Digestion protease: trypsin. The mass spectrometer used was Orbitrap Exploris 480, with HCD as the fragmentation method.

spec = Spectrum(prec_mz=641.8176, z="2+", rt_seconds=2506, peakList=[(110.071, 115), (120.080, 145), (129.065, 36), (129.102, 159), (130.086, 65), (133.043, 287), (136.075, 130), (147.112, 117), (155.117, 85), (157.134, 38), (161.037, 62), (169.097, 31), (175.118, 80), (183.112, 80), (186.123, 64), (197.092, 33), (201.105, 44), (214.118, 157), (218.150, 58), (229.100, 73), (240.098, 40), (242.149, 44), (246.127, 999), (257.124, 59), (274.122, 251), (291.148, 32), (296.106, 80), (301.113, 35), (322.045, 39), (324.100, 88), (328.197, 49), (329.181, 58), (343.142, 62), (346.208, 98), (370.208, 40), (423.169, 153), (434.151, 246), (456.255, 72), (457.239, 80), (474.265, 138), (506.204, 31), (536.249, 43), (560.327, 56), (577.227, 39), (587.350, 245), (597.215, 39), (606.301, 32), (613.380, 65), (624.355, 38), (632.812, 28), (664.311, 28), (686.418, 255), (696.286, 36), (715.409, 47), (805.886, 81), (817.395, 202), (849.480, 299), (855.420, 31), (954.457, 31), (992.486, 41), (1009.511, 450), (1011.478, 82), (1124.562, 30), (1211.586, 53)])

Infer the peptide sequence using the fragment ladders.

Precursor m/z = 641.8176, charge = 2+, neutral mass = 1281.621 Da.

Stepping through the y ions from the C-terminus, beginning from water plus a proton (19.018):
y1 147.112: +128.094 = K
y2 218.150: +71.038 = A
y3 346.208: +128.058 = Q
y4 474.265: +128.057 = Q
y5 587.350: +113.085 = L/I
y6 686.418: +99.068 = V
y7 849.480: +163.062 = Y
y8 1009.511: +160.031 = C(+57.02)
From the last y ion to the whole peptide (MH+): 273.12 = a gap (could be C(+57.02) + L/I, or S + W, in either order)

b ladder (N-terminus first), start = proton (1.007):
b2 274.122: +273.115 = a gap (could be C(+57.02) + L/I, or S + W, in either order)
b3 434.151: +160.029 = C(+57.02)
b4 597.215: +163.064 = Y
b5 696.286: +99.071 = V

From these steps alone: <273.115>C[Carbamidomethyl]YVLQQAK. Any L could be I.

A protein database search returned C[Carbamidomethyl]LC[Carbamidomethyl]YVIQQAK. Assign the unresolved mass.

C[Carbamidomethyl]L weighs 273.115, for the gap of 273.115.
Total: 1281.621 Da calculated, 1281.621 Da from the precursor.

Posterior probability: 99%
Peak labels: 246.127 [a2], 1009.511 [y8], 849.480 [y7], 133.043 [a1], 686.418 [y6], 274.122 [b2], 434.151 [b3], 587.350 [y5], 129.102 [y1-H2O], 423.169 [int. C[Carbamidomethyl]YV], 474.265 [y4], 136.075 [imm Y], 147.112 [y1], 346.208 [y3], 324.100 [int. C[Carbamidomethyl]Y], 296.106 [int. C[Carbamidomethyl]Y-CO], 457.239 [y4-NH3], 456.255 [y4-H2O], 130.086 [y1-NH3], 257.124 [int. QQ], 218.150 [y2], 329.181 [y3-NH3], 328.197 [y3-H2O], 242.149 [int. IQ], 536.249 [int. LC[Carbamidomethyl]YV], 992.486 [y8-NH3], 370.208 [int. IQQ], 597.215 [b4], 696.286 [b5], 632.812 [p-H2O^2+]